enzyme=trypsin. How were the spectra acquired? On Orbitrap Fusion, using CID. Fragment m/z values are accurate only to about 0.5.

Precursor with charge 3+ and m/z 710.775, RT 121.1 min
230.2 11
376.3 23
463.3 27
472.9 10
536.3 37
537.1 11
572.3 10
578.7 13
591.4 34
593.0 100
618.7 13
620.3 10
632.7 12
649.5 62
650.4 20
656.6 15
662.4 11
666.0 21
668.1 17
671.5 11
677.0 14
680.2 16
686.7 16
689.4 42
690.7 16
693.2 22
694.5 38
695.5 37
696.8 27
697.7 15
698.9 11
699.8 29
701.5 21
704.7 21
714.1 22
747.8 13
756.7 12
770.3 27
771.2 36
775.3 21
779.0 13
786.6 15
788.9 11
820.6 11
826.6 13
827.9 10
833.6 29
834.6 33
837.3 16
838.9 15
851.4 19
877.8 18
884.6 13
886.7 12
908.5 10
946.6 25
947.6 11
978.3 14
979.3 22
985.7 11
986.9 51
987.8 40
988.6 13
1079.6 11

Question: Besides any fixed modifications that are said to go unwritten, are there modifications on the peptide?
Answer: Yes, specifically a TMT 6/10/11-plex tag on the N-terminus, a TMT 6/10/11-plex tag on K3 and a TMT 6/10/11-plex tag on K12.

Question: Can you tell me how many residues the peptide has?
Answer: 12 residues long.

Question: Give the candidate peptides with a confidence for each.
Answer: {"(+229.16)-NLK(+229.16)EQIIELQSK(+229.16)": "99%"}

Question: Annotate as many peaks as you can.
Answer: 376.3: y1, 463.3: y2, 536.3: b5 2+, 591.4: y3, 593.0: b6 2+, 649.5: b7 2+, 714.1: b8 2+, 786.6: a3, 833.6: y5, 834.6: b10 2+, 946.6: y6, 947.6: y6 isotope

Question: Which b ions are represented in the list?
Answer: b5, b6, b7, b8 and b10.